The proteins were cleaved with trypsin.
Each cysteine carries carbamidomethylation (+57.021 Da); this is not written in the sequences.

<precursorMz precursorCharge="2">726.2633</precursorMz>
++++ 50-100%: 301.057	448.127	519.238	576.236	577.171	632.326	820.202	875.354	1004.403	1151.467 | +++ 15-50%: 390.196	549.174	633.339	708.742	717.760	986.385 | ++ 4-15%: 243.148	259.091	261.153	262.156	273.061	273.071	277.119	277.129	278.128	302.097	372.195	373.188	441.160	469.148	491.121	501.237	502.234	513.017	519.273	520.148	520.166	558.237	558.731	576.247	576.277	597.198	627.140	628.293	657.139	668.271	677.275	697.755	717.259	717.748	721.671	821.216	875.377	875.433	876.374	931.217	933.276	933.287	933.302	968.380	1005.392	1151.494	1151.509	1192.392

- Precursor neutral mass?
  1450.512 Da, found by subtracting 1.00728 from the m/z and multiplying the difference by 2.

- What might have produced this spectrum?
  GY(ph)FEY(ph)IEENK
Chance of being right: 99%

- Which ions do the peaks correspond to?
  875.35 = y6 | 577.17 = b4 | 1151.47 = y8 | 632.33 = y5 | 448.13 = b3 | 1004.40 = y7 | 820.20 = b5 | 519.24 = y4 | 576.24 = y8++ | 301.06 = b2 | 390.20 = y3 | 549.17 = a4 | 986.39 = y7-H2O | 520.15 = int(Y(ph)FE) | 697.76 = y9++ | 273.06 = a2 | 277.12 = int(FE) | 933.29 = b6 | 677.28 = prec-H3PO4++ | 501.24 = y4-H2O | 372.20 = y3-H2O | 261.15 = y2 | 259.09 = int(EE) | 717.75 = prec-NH3++ | 717.26 = prec-H2O++

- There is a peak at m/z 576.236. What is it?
  m/z 576.236 corresponds to y8++, i.e. the last 8 residues (FEYIEENK), charge 2+.